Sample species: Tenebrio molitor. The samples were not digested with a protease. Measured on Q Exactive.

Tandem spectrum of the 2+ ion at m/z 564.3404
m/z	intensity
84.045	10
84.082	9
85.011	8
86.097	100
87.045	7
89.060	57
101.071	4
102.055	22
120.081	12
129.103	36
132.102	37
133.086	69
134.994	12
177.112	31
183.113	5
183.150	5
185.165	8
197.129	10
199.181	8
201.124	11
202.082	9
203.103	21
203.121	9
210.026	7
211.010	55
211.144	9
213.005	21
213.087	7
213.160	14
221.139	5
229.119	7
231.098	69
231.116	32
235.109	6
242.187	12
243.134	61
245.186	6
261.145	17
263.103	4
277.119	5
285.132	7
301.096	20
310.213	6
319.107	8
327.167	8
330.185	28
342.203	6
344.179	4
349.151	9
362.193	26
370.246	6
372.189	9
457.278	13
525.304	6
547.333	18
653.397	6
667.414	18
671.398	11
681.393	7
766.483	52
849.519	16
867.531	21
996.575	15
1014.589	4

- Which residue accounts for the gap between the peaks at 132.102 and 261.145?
  The interval measures 129.043 and matches glutamate (E), residue mass 129.043.

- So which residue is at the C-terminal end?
  That is leucine or isoleucine (L/I).

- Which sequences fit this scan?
  - LKQSPLVTEL [99%]

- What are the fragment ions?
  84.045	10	imm. E-H2O
84.082	9	imm. K-NH3
85.011	8	n/a
86.097	100	imm. L/I
87.045	7	n/a
89.060	57	n/a
101.071	4	imm. Q
102.055	22	imm. E
120.081	12	n/a
129.103	36	n/a
132.102	37	y1
133.086	69	n/a
134.994	12	n/a
177.112	31	n/a
183.113	5	n/a
183.150	5	n/a
185.165	8	n/a
197.129	10	n/a
199.181	8	n/a
201.124	11	n/a
202.082	9	n/a
203.103	21	n/a
203.121	9	n/a
210.026	7	n/a
211.010	55	n/a
211.144	9	n/a
213.005	21	n/a
213.087	7	n/a
213.160	14	n/a
221.139	5	n/a
229.119	7	n/a
231.098	69	n/a
231.116	32	n/a
235.109	6	n/a
242.187	12	b2
243.134	61	y2-H2O
245.186	6	n/a
261.145	17	y2
263.103	4	n/a
277.119	5	n/a
285.132	7	n/a
301.096	20	n/a
310.213	6	internal PLV
319.107	8	n/a
327.167	8	n/a
330.185	28	n/a
342.203	6	n/a
344.179	4	y3-H2O
349.151	9	n/a
362.193	26	y3
370.246	6	b3
372.189	9	n/a
457.278	13	b4
525.304	6	n/a
547.333	18	n/a
653.397	6	n/a
667.414	18	b6
671.398	11	y6
681.393	7	n/a
766.483	52	b7
849.519	16	b8-H2O
867.531	21	b8
996.575	15	b9
1014.589	4	y9